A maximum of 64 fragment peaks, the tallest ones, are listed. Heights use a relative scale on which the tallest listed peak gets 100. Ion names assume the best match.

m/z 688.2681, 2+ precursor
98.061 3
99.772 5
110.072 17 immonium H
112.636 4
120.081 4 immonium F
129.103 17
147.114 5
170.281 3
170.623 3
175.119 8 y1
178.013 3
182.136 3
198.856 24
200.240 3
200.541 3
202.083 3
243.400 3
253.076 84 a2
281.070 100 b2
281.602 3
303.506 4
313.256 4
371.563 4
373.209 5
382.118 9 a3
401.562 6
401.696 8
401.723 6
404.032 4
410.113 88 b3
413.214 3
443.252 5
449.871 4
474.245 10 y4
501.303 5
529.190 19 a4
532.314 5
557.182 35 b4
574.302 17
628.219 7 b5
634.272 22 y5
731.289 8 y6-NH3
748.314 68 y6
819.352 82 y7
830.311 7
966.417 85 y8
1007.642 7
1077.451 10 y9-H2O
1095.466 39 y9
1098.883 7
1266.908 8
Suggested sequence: C(+39.99)HEFANC(+57.02)QNGR
Match probability: 0.75

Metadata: The analysed material came from Schistosoma mansoni. Recorded for this sample: material: esophageal fragment; time: adult, 45 days after mouse infection. Protein digestion was performed with trypsin.